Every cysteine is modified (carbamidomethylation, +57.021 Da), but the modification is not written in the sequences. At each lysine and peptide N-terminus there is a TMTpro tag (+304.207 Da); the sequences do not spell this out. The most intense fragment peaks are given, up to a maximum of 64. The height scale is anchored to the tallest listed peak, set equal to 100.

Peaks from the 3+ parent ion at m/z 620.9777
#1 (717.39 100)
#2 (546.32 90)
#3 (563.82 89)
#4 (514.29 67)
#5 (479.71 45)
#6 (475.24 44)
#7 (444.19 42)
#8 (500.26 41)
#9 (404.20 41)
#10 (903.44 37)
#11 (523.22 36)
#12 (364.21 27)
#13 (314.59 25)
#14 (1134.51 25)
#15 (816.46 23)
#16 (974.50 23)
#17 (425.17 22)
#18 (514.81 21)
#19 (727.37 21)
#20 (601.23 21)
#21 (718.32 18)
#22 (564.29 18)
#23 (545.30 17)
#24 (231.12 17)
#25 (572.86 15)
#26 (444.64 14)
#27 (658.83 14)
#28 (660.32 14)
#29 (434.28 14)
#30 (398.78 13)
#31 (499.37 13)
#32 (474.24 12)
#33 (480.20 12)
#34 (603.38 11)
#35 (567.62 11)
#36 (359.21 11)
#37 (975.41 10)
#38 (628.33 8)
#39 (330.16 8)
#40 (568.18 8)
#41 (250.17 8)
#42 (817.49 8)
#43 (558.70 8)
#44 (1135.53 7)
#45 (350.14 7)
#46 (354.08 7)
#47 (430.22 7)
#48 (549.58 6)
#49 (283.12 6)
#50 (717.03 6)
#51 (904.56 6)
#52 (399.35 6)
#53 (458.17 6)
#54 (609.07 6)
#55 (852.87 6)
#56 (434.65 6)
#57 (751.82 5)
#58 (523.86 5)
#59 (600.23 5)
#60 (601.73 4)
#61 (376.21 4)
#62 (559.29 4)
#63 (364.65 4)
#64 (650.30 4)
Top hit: GHEVCASVGDADALR
Assignment confidence: 99%
Not ruled out: none found
Modifications: only the fixed ones; Theoretical neutral mass: 1859.9121 Da; Organism: Streptomyces formicae; Observed mass: 1859.911 Da
Fragment assignments: {"250.17": "b2^2+", "314.59": "b3^2+", "350.14": "y7-18^2+", "359.21": "y3", "364.21": "b4^2+", "444.19": "b5^2+", "474.24": "y4", "479.71": "b6^2+", "499.37": "b2", "514.29": "b7-18^2+", "523.22": "b7^2+", "545.30": "y5", "563.82": "b8-18^2+", "567.62": "y11^2+", "572.86": "b8^2+", "601.23": "b9^2+", "628.33": "b3", "658.83": "b10^2+", "660.32": "y6", "717.39": "y7", "718.32": "y7 isotope", "727.37": "b4", "751.82": "b12^2+", "816.46": "y8", "817.49": "y8 isotope", "903.44": "y9", "904.56": "y9 isotope", "974.50": "y10", "975.41": "y10 isotope", "1134.51": "y11", "1135.53": "y11 isotope"}

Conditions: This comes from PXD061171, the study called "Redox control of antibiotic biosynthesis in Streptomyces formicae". The origin of the sample is Streptomyces formicae. Recorded for this sample: material: whole-cell biomass; medium: SFM agar; time: 5 days growth. Digested with trypsin. Instrument: Orbitrap Eclipse; fragmentation: CID. The fragment scans are low resolution (about ±0.5 m/z).